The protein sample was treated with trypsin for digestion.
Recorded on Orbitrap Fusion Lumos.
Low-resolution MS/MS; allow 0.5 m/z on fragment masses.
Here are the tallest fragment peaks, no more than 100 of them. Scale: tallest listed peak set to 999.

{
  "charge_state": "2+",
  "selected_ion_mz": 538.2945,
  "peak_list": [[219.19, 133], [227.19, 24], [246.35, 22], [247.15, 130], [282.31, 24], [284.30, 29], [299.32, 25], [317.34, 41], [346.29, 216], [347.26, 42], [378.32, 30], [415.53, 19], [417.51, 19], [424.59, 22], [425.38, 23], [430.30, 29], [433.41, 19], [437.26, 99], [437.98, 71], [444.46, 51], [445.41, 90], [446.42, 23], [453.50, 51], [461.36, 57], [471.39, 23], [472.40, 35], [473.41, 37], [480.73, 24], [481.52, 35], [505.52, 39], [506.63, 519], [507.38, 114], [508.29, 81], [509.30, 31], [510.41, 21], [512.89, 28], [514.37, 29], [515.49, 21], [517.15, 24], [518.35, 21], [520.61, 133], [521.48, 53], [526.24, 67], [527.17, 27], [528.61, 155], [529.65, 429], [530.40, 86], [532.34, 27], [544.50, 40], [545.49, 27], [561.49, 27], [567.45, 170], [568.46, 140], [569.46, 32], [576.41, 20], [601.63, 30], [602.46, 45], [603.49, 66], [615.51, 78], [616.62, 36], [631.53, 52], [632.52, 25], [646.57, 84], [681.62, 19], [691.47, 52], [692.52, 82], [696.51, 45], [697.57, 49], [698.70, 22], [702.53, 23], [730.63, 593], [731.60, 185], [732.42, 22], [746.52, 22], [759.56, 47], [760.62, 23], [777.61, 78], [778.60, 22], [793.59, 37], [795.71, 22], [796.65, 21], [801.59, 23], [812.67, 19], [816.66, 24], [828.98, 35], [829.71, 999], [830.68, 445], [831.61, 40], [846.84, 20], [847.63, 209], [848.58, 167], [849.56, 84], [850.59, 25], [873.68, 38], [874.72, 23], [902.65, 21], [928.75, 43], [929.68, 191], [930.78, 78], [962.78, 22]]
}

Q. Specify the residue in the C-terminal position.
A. Lysine, written K.

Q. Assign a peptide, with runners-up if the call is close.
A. M[Oxidation]VVDAVQAVK, confident

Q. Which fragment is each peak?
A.
a2: 219.19
y2: 246.35
b2: 247.15
y3: 317.34
b3: 346.29
y4: 445.41
y4 13C: 446.42
b4: 461.36
b5-H2O: 514.37
prec-H2O 2+: 529.65
b5: 532.34
y5: 544.50
y6: 615.51
y6 13C: 616.62
b6: 631.53
b6 13C: 632.52
y7: 730.63
y7 13C: 731.60
b7: 759.56
b7 13C: 760.62
y8: 829.71
y9: 928.75
b9: 929.68
b9 13C: 930.78